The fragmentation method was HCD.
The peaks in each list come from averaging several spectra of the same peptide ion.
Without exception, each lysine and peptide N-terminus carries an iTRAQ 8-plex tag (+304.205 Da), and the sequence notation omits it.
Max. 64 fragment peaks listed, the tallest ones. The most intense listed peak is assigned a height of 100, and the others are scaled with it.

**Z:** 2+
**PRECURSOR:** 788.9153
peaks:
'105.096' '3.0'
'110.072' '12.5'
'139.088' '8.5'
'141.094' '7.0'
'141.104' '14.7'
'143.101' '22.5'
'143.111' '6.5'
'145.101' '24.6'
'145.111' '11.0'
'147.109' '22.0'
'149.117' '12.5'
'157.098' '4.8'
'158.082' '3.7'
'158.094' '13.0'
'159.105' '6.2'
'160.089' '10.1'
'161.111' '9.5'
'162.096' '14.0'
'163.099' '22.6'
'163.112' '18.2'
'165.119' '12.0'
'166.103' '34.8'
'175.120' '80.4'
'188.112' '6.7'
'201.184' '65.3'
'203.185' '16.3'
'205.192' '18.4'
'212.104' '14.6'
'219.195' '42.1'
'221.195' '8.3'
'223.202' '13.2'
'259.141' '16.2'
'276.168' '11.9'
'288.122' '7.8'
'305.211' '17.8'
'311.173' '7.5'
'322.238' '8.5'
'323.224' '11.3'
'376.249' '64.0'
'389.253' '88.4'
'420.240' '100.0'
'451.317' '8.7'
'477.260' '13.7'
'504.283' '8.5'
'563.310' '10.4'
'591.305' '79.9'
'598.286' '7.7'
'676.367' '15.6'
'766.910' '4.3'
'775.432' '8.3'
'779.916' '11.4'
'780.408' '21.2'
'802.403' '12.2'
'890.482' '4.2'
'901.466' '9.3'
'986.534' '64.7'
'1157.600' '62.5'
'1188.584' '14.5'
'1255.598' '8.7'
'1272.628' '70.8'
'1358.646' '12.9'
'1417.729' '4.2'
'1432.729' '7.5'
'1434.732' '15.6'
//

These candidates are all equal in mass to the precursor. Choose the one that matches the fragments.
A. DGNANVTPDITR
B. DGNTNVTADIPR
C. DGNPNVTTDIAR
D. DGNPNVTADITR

D. b and y ion matches: 10 for A, 6 for B, 10 for C and 14 for D.

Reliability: 99%
Peak labels: b1 = 420.240, y3 = 389.253, y1 = 175.120, b3 = 591.305, y9 = 986.534, y11 = 1157.600, prec-NH3²⁺ = 780.408, cleaved tag = 305.211, y2-NH3 = 259.141, y6 = 676.367, int(NP) = 212.104, b9 = 1188.584, b2 = 477.260, y1-NH3 = 158.094, b5 = 802.403, y2 = 276.168, prec-H2O²⁺ = 779.916, a3 = 563.310, b6 = 901.466, y4 = 504.283, y7 = 775.432, int(TAD) = 288.122, int(PNVTAD) = 598.286, int(PNV) = 311.173